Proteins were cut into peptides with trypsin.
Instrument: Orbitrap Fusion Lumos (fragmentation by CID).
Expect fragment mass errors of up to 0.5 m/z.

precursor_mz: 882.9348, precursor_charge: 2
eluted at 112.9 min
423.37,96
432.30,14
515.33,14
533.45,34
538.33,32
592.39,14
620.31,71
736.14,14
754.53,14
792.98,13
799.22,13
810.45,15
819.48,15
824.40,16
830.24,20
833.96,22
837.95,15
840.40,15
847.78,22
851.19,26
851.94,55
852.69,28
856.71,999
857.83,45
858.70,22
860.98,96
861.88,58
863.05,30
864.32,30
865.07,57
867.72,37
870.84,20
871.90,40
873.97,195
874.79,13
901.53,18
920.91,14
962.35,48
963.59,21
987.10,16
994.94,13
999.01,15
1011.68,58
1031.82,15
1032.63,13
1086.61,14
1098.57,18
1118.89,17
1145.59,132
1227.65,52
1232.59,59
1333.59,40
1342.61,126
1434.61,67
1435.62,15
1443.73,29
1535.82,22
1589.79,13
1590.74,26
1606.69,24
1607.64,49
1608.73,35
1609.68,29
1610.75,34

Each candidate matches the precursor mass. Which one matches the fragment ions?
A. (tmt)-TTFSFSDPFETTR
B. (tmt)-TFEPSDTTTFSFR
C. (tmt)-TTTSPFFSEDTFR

C fits best.

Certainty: confident
Fragment ions:
- y3, 423.37
- b3, 533.45
- y4, 538.33
- b4, 620.31
- b6, 864.32
- p-H2O++, 873.97
- b7, 1011.68
- y9, 1145.59
- b9, 1227.65
- y10, 1232.59
- y11, 1333.59
- b10, 1342.61
- y12, 1434.61
- y12 M+1, 1435.62
- b11, 1443.73
- b12, 1590.74